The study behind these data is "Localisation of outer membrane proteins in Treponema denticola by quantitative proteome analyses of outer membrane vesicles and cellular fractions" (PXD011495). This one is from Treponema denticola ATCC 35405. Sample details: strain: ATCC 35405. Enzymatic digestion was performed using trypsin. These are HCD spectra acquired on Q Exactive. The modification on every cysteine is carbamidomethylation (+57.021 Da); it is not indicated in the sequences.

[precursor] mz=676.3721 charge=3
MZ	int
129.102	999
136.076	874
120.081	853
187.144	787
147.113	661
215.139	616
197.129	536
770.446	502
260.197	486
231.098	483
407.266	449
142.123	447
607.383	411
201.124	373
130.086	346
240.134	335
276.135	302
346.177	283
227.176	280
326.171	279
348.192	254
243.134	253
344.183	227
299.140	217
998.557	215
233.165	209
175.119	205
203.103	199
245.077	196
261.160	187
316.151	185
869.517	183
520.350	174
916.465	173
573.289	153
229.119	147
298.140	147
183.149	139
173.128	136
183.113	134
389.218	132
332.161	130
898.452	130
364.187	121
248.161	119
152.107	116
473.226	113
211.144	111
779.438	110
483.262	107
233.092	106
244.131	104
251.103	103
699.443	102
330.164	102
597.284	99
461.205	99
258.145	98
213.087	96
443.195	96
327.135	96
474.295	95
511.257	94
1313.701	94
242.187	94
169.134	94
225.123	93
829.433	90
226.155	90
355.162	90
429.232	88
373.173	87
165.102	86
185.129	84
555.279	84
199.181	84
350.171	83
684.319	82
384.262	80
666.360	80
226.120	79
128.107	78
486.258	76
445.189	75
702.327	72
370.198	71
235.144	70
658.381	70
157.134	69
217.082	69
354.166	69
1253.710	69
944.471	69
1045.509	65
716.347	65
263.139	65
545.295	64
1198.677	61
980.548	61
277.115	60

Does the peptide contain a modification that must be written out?
None to report.

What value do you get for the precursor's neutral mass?
2026.094 Da, where the mass equals 3 times (m/z − 1.00728).

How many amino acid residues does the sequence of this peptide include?
A total of 17 residues.

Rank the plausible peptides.
ITELEKDSIEVYSLFLK
ID confidence: secure, 99%

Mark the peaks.
120.081,imm(F)
129.102,y1-H2O
130.086,y1-NH3
136.076,imm(Y)
147.113,y1
173.128,SI-CO internal
183.113,SI-H2O internal
187.144,a2
197.129,b2-H2O
201.124,SI internal
203.103,TE-CO internal
213.087,TE-H2O internal
215.139,b2
225.123,EL-H2O internal
229.119,EV internal
231.098,TE internal
233.092,YS-H2O internal
233.165,LF-CO internal
235.144,VY-CO internal
240.134,EK-H2O internal
242.187,y2-H2O
243.134,EL internal
244.131,KD internal
251.103,YS internal
258.145,EK internal
260.197,y2
261.160,LF internal
263.139,VY internal
298.140,DSI-H2O internal
316.151,DSI internal
326.171,b3-H2O
330.164,SIE internal
332.161,VYS-H2O internal
344.183,b3
346.177,YSL-H2O internal
348.192,SLF internal
350.171,VYS internal
355.162,EKD-H2O internal
364.187,YSL internal
373.173,EKD internal
407.266,y3
473.226,TELE internal
486.258,LEKD internal
511.257,YSLF internal
520.350,y4
607.383,y5
770.446,y6
829.433,b7
869.517,y7
898.452,b8-H2O
916.465,b8
980.548,y8-H2O
998.557,y8
1198.677,y10
1313.701,y11

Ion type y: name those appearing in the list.
y1, y2, y3, y4, y5, y6, y7, y8, y10 and y11.